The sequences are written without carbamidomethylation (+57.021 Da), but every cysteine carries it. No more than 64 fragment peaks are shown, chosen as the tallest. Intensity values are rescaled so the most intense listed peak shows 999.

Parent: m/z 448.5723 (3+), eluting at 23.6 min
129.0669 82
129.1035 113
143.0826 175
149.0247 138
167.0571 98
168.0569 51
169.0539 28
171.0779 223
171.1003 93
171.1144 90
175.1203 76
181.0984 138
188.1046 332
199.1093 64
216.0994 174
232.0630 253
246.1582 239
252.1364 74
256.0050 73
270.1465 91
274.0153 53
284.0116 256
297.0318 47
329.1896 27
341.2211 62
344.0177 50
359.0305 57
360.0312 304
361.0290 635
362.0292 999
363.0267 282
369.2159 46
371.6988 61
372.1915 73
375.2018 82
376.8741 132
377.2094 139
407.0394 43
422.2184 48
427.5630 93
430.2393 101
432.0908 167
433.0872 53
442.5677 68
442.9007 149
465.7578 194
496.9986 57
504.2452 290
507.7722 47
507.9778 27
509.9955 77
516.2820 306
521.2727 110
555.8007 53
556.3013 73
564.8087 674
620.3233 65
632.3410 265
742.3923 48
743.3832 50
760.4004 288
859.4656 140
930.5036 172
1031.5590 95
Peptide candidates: {"NTPTAVQKEEAR": "99%"}
Formula: C55H94N18O21
Theoretical neutral mass: 1342.6841 Da
Bonds covered: 10 of 11
Protein match: Integral membrane protein 2A (ITM2A, O43736)
Protein positions: 7-18
Precursor neutral mass: 1342.695 Da
Residues whose order the peaks leave open: N1-T2
Labelled peaks:
m/z 171.1144: internal AV
m/z 175.1203: y1
m/z 181.0984: internal TP-H2O
m/z 188.1046: y3^2
m/z 199.1093: internal TP
m/z 216.0994: b2
m/z 246.1582: y2
m/z 252.1364: internal PTA-H2O
m/z 270.1465: internal PTA
m/z 369.2159: internal PTAV
m/z 371.6988: y6-H2O^2
m/z 372.1915: y6-NH3^2
m/z 375.2018: y3
m/z 376.8741: y10^3
m/z 377.2094: y10^3+i
m/z 430.2393: y7^2
m/z 442.5677: parent-H2O^3
m/z 442.9007: parent-NH3^3
m/z 465.7578: y8^2
m/z 504.2452: y4
m/z 507.7722: y9-NH3^2
m/z 516.2820: y9^2
m/z 555.8007: y10-H2O^2
m/z 556.3013: y10-H2O^2+i
m/z 564.8087: y10^2
m/z 632.3410: y5
m/z 742.3923: y6-H2O
m/z 760.4004: y6
m/z 859.4656: y7
m/z 930.5036: y8
m/z 1031.5590: y9

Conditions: Origin (species): Homo sapiens. Ions fragmented via HCD.